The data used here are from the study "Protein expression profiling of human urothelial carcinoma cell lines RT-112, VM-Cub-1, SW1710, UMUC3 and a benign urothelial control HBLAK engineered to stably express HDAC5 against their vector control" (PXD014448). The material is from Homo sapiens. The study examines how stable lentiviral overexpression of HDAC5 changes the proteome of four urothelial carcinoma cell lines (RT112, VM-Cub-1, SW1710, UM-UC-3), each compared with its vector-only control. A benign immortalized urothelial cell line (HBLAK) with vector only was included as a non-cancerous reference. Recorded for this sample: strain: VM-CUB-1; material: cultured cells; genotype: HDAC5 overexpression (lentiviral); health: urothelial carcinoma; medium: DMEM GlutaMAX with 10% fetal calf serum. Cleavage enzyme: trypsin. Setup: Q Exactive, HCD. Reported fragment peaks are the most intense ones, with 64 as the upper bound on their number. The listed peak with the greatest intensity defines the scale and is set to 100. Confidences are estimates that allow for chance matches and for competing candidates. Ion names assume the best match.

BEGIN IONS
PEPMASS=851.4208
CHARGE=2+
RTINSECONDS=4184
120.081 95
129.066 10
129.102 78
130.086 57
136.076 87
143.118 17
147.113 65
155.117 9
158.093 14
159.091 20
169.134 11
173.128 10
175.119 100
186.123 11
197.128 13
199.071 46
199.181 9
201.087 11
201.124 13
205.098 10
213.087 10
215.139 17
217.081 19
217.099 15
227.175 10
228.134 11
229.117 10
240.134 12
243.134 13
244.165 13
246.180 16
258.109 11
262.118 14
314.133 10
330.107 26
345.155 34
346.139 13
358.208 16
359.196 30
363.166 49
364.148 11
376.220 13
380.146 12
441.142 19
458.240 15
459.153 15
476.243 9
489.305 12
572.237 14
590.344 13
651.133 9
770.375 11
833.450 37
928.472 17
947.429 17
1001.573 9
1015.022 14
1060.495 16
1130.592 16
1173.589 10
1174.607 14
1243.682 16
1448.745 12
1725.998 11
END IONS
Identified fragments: {"y1+": 147.113, "y2+": 246.180, "y8+": 1001.573, "y9+": 1130.592, "y10+": 1243.682, "b3+": 330.107, "b4+": 459.153, "b5+": 572.237, "y1-H2O+": 129.102, "y1-NH3+": 130.086, "b4-H2O+": 441.142}
Putative peptide: C(pyrocam)VSELEEEKQQLVK
Posterior probability: 40%
Other possibilities: anything else (60%)
Neutral mass: 1700.827 Da